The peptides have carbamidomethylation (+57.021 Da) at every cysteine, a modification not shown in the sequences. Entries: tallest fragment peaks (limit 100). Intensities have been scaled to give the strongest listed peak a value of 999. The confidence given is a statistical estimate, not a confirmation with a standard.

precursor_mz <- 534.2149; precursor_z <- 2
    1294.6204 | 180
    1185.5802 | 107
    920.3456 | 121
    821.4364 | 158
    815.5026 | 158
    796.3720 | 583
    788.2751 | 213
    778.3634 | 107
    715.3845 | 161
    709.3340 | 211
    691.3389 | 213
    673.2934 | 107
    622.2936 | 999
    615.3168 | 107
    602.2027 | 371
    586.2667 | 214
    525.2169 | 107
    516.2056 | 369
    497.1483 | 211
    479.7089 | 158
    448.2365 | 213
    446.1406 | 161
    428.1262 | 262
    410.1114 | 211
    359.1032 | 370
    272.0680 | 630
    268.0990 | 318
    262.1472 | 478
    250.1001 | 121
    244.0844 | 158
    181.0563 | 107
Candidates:
#1 (pyro)-QCSSSSWSR (secure, 99%)
Mods: cyclisation to pyroglutamate on the N-terminus
Elemental formula: C42H62N14O17S
Calculated monoisotopic mass: 1066.4138 Da
Explained intensity: 60%
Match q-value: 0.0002
Protein: Basement membrane-specific heparan sulfate proteoglycan core protein (Hspg2, Q05793)
Protein positions: 932-940
Organism: Mus musculus
Stretches of unproven order: Q1-C2, S8-R9
Fragment ions:
622.2936,y5
272.0680,b2
796.3720,y7
262.1472,y2
602.2027,b6-H2O
359.1032,b3
428.1262,b4-H2O
448.2365,y3
788.2751,b7-H2O
709.3340,y6
446.1406,b4
525.2169,precursor-H2O^2
778.3634,y7-H2O

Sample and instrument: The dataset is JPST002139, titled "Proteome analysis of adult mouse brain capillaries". The biological source of the sample is Mus musculus. Sample conditions: time: adult. enzyme=trypsin. The peptides were measured on TripleTOF 5600.